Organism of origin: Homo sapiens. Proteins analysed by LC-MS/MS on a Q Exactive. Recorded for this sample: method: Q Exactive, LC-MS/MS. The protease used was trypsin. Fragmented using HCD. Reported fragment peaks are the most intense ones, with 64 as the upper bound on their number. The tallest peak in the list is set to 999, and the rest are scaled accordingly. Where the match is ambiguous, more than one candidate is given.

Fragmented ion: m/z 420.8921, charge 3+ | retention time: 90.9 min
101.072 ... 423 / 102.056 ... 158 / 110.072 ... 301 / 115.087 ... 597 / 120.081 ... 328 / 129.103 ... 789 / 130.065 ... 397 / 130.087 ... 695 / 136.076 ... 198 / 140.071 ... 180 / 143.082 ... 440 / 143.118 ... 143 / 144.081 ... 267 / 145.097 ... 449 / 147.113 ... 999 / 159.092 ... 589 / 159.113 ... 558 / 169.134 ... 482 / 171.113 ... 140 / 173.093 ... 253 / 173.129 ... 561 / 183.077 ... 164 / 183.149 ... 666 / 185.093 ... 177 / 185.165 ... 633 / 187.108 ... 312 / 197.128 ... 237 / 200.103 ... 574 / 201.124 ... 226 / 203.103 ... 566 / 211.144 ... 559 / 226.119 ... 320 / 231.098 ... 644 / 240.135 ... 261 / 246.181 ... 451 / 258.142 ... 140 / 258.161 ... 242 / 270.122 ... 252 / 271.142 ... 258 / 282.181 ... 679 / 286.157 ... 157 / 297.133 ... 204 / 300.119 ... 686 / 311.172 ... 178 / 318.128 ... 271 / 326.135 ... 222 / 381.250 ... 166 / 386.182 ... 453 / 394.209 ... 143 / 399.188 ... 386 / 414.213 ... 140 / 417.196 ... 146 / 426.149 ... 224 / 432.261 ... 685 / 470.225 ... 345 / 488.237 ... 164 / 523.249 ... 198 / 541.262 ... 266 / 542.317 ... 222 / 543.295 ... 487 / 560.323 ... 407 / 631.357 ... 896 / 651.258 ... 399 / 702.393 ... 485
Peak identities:
147.113 → y1
631.357 → y5
129.103 → y1-H2O
130.087 → y1-NH3
300.119 → b3-H2O
432.261 → y3
231.098 → b2
159.092 → Imm-W
203.103 → a2
543.295 → y4-NH3
702.393 → y6
386.182 → internal-AQW
246.181 → y2
101.072 → Imm-Q
560.323 → y4
399.188 → b4-H2O
470.225 → b5-H2O
318.128 → b3
541.262 → b6-H2O
271.142 → internal-AAQ
488.237 → b5
102.056 → Imm-E
417.196 → b4
414.213 → internal-QWV
Top candidate: TESVAAAAQWVK, very strong, 99%
Calculated mass: 1259.6510 Da
Matched intensity: 47%
Bond coverage: 10 of 11
Protein match: Retinol dehydrogenase 16 (RDH16, O75452)
Location: 87-98
Protein's organism: Homo sapiens
Neutral mass: 1259.654 Da